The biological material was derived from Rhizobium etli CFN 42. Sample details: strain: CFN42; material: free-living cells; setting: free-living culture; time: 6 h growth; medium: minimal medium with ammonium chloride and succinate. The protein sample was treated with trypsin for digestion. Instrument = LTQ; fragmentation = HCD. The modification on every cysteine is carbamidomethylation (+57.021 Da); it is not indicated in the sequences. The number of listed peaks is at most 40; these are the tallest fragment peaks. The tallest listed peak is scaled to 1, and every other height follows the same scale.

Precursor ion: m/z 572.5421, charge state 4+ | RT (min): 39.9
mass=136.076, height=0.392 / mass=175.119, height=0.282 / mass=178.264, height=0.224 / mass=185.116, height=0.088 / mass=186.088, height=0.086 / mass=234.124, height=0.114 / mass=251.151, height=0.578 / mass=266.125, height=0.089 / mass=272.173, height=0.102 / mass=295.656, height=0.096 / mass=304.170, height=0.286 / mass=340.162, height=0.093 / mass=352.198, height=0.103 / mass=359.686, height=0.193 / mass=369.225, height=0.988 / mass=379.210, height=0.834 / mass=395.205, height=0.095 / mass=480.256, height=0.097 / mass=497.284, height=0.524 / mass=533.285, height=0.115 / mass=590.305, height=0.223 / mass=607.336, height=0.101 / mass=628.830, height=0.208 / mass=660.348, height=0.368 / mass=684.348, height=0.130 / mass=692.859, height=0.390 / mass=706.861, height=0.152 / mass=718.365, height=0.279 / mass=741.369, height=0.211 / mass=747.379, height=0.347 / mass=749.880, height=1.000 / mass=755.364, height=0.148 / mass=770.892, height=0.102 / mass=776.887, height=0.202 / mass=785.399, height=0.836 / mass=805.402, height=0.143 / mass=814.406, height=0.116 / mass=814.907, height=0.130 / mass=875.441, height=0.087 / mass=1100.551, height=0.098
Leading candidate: IHQPGGQANQRPQQSYQPPR - 99%
Elemental formula: C97H151N35O30; Theoretical neutral mass: 2286.1366 Da; Precursor mass error: +1.2 ppm; Explained intensity: 92%; Backbone bonds with an ion: 16 of 19; From protein: Translation initiation factor IF-2 (infB, Q2KDZ5); Species: Rhizobium etli; Stretches of unproven order: I1-H2, P4-G5, P12-Q13
Fragment ions: Imm-Y (136.076); y1 (175.119); y3^2+ (185.116); int. GQ (186.088); b2 (251.151); int. HQ (266.125); y2 (272.173); b6^2+ (295.656); int. QPGG (340.162); y3-17 (352.198); b7^2+ (359.686); y3 (369.225); b3 (379.210); b8^2+ (395.205); y4-17 (480.256); y4 (497.284); b5 (533.285); b6 (590.305); y10^2+ (628.830); y5 (660.348); y11-17^2+ (684.348); y11^2+ (692.859); b13^2+ (706.861); b7 (718.365); y12-17^2+ (741.369); y6 (747.379); y12^2+ (749.880); b14^2+ (770.892); y13-17^2+ (776.887); y13^2+ (785.399); b15-18^2+ (805.402); b15^2+ (814.406); b15^2+ iso1 (814.907); y7 (875.441); y9 (1100.551)